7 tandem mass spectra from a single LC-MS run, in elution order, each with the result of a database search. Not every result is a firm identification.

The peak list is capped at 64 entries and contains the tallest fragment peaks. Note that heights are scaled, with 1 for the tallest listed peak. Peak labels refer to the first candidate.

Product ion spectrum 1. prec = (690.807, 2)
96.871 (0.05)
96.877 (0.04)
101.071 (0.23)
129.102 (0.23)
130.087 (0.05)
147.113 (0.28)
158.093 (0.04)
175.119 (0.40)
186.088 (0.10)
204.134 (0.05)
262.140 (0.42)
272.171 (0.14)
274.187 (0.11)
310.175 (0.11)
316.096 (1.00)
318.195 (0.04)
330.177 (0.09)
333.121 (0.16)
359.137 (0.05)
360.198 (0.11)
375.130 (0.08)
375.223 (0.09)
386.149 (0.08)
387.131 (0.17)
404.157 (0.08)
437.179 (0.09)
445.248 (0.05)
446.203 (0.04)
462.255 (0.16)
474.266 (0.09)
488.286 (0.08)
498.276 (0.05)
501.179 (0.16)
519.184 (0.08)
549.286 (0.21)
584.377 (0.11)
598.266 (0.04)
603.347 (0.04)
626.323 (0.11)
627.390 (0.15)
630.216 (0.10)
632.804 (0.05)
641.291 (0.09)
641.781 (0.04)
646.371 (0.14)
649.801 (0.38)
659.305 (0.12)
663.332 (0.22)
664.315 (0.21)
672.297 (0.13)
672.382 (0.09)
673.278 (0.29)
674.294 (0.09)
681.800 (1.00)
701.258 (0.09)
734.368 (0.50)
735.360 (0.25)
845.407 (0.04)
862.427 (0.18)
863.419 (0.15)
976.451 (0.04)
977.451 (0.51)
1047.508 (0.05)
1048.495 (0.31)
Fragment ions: y1 147.113, y2 262.140, y3 375.223, y4 462.255, y5 549.286, y6 663.332, y7 734.368, y8 862.427, y9 977.451, y10 1048.495, y11^2 598.266, b2 186.088, b3 333.121, b4 404.157, b5 519.184, y1-H2O 129.102, y1-NH3 130.087, y8-NH3 845.407, b3-NH3 316.096, b4-H2O 386.149, b4-NH3 387.131, b5-H2O 501.179, b6-NH3 630.216, b7-NH3 701.258, a1 101.071, a2 158.093, prec-H2O^2 681.800
What it could be:
1. QGM(ox)AN(deam)QANSSIDK (very high, 98%)

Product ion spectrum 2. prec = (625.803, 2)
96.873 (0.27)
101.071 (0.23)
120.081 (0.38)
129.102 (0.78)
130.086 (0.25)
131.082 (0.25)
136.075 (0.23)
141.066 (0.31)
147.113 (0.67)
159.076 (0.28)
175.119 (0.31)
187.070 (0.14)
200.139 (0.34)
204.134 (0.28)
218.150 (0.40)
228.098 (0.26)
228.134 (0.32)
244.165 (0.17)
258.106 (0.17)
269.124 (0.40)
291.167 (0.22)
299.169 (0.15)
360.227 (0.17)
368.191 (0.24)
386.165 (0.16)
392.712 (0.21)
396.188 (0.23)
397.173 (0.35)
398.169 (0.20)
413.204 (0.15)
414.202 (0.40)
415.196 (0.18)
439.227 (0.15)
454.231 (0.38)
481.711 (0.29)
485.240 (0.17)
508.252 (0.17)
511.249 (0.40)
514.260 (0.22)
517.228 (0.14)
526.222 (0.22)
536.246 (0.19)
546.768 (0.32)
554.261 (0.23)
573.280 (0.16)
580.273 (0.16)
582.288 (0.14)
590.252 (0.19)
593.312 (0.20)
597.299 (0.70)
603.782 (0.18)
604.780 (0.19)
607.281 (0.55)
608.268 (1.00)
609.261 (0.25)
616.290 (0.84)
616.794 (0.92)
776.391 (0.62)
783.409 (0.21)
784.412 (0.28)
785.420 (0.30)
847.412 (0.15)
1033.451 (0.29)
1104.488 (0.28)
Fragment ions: y1 147.113, y2 218.150, y4 360.227, y5 511.249, y8 776.391, y12^2 546.768, y13^2 582.288, b2 159.076, b12 1033.451, b13 1104.488, y1-H2O 129.102, y1-NH3 130.086, y2-H2O 200.139, y13-H2O^2 573.280, b2-H2O 141.066, b5-H2O 386.165, b7-H2O 554.261, a2 131.082, prec-H2O^2 616.794
What it could be:
1. SAGSTAPAPEAAAK with a sodium ion in place of a proton (+21.982 Da) (unlocalised) (high, 90%)

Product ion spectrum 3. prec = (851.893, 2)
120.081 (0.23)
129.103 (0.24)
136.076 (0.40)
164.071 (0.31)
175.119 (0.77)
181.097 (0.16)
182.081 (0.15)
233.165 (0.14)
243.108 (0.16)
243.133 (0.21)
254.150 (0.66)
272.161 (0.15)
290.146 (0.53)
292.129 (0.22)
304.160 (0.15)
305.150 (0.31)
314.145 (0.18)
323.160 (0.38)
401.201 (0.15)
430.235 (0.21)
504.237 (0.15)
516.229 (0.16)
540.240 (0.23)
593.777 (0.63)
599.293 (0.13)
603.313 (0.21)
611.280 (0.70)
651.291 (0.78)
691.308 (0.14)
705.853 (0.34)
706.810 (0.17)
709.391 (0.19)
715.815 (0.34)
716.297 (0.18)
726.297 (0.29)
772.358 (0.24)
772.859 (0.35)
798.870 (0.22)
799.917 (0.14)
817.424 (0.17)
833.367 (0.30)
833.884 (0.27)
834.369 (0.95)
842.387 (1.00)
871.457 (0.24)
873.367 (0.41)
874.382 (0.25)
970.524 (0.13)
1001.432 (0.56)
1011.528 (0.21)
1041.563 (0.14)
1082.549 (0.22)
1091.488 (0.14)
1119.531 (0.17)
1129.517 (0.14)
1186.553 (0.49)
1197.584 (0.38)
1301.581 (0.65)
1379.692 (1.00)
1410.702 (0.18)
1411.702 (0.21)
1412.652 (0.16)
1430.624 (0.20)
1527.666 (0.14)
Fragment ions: y1 175.119, y2 290.146, y4 540.240, y5 611.280, y6 726.297, y7 873.367, y8 1001.432, y9 1129.517, y10 1186.553, y10^2 593.777, y11 1301.581, y11^2 651.291, y12 1430.624, y12^2 715.815, y13^2 772.358, b3 272.161, b4 401.201, b5 516.229, b10 1091.488, b13 1412.652, b13^2 706.810, b14 1527.666, b3-H2O 254.150, prec-H2O^2 842.387, int(LE) 243.133, imm(F) 120.081, imm(Y) 136.076, y13^2 iso1 772.859
What it could be:
1. GTLEN(deam)GKQFDASYDR as its M+1 isotope (high, 90%)

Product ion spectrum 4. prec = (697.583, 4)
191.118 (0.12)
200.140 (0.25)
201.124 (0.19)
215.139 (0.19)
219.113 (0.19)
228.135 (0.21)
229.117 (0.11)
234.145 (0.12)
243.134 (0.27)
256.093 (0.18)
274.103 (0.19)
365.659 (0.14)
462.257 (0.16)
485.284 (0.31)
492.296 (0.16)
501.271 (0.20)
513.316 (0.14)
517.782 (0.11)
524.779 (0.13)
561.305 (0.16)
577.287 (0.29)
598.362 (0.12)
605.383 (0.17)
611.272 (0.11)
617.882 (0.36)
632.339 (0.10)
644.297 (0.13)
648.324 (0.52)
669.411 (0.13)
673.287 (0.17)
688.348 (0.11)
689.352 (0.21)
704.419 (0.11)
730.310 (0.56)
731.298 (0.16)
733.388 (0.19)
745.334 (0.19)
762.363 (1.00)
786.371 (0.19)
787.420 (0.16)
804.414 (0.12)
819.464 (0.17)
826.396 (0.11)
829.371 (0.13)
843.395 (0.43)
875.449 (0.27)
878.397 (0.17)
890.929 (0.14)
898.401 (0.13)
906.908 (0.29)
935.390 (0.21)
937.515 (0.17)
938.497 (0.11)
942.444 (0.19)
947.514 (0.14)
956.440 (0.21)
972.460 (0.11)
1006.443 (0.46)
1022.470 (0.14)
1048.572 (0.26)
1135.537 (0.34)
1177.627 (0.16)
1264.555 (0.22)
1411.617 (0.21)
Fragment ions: none
What it could be: unknown

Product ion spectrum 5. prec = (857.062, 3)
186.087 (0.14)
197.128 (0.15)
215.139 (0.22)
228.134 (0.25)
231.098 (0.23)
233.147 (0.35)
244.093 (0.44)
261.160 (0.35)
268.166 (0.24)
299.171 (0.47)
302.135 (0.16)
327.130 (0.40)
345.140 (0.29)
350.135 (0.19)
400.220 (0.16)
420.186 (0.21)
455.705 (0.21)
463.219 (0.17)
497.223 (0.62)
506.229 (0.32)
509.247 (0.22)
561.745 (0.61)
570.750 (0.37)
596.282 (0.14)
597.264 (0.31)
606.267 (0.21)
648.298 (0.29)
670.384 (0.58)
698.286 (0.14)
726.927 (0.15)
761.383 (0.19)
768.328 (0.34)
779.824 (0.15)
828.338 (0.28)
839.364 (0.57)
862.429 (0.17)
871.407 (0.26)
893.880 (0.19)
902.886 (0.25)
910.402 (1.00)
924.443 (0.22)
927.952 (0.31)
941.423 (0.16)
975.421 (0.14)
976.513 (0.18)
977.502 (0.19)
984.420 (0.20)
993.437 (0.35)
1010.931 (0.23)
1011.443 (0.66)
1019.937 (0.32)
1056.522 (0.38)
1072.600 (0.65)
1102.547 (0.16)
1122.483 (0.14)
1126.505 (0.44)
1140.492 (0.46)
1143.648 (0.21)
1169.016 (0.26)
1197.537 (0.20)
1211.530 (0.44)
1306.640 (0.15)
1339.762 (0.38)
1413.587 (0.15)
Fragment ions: y2 233.147, b5 509.247, b6 596.282, b8 768.328, b9 839.364, b9^2 420.186, b10 910.402, b10^2 455.705, b11 1011.443, b11^2 506.229, b12 1140.492, b12^2 570.750, b13 1211.530, b13^2 606.267, b15 1413.587, b18^2 902.886, b19^2 984.420, b20^2 1019.937, b23^2 1169.016, y2-H2O 215.139, y4-H2O 400.220, y8-H2O 862.429, b11-H2O 993.437, b11-H2O^2 497.223, b12-H2O 1122.483, b12-H2O^2 561.745, b13-H2O^2 597.264, b15-H2O^2 698.286, b16-H2O^2 779.824, b18-H2O^2 893.880, b19-H2O^2 975.421, b20-H2O^2 1010.931, int(NA) 186.087, int(IN) 228.134, int(TE) 231.098, int(GDA) 244.093, int(AIN) 299.171, int(ATE) 302.135, int(DYA) 350.135, int(IDYA) 463.219
What it could be:
1. SNHGLSGDAATEAN(deam)SYIDYAINALT (high, 95%)

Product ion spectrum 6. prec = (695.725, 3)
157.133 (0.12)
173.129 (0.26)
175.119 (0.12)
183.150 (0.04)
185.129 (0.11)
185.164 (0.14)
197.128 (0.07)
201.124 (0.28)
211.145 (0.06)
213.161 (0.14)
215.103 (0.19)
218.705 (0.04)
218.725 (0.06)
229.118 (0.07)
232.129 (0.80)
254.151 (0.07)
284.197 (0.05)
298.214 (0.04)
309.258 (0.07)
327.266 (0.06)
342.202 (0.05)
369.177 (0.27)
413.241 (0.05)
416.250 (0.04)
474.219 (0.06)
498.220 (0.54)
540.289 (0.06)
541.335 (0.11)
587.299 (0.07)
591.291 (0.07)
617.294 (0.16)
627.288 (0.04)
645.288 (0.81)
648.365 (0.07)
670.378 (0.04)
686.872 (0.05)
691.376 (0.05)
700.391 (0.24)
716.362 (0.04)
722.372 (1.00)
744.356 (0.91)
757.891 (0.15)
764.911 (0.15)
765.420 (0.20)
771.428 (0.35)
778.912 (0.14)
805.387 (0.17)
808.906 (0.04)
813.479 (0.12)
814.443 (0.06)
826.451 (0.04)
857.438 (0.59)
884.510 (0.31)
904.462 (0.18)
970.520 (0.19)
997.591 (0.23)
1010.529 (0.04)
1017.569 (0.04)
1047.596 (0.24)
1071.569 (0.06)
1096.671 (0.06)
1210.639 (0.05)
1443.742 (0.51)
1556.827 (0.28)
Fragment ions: y2 232.129, y4 416.250, b2 197.128, b3 254.151, b4 369.177, b5 498.220, b6 645.288, b7 744.356, b8 857.438, b9 970.520, b10 1071.569, b13 1443.742, b13^2 722.372, b14 1556.827, b14^2 778.912, y2-NH3 215.103, b15-H2O^2 826.451, a6 617.294, a7 716.362, int(LA-CO) 157.133, int(LA) 185.129, int(VL-CO) 185.164, int(DI-CO) 201.124, int(VL) 213.161, int(DI) 229.118, int(AIV) 284.197, int(ILA) 298.214, int(DIL) 342.202, int(DILA) 413.241, int(TEKD) 474.219
What it could be:
1. (+26)-LGGDEFVLLTEKDILAIVN (high, 90%)

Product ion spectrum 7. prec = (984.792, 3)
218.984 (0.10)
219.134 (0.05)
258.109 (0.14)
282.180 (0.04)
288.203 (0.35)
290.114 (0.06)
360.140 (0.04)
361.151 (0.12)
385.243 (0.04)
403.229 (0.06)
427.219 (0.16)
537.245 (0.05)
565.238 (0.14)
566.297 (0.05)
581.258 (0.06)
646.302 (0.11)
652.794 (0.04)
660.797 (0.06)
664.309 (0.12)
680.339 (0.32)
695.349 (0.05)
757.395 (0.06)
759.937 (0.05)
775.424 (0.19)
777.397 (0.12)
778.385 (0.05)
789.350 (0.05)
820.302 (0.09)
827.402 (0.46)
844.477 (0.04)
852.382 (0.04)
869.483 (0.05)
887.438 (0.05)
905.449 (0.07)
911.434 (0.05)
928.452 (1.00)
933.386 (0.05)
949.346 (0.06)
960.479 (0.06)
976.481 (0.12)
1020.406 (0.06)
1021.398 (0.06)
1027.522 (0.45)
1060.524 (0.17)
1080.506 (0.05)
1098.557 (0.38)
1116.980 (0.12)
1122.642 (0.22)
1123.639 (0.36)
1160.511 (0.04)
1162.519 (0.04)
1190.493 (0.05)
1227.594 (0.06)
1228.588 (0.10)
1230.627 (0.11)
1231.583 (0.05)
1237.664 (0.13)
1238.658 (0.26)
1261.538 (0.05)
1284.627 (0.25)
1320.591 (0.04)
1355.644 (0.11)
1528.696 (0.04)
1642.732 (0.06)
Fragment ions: y2 288.203, y3 403.229, y4 566.297, y5 680.339, y6 827.402, y7 928.452, y8 1027.522, y9 1098.557, y10 1227.594, y11 1284.627, y12 1355.644, y15 1642.732, b5 565.238, b6 664.309, b7 777.397, b9 905.449, b10 976.481, y7-NH3 911.434, b3-H2O 290.114, b4-H2O 361.151, b6-H2O 646.302, b9-H2O 887.438, a5 537.245, int(AEG) 258.109, y10 iso1 1228.588
What it could be:
1. GYSAWVLGAAEGFDGDAGEAVTFNYDLR as its M+1 isotope (very high, 99%)

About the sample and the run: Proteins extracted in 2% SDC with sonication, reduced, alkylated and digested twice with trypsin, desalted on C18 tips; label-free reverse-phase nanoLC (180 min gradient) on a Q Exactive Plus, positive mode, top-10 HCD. Digestion of the proteins employed trypsin. The method of fragmentation was HCD.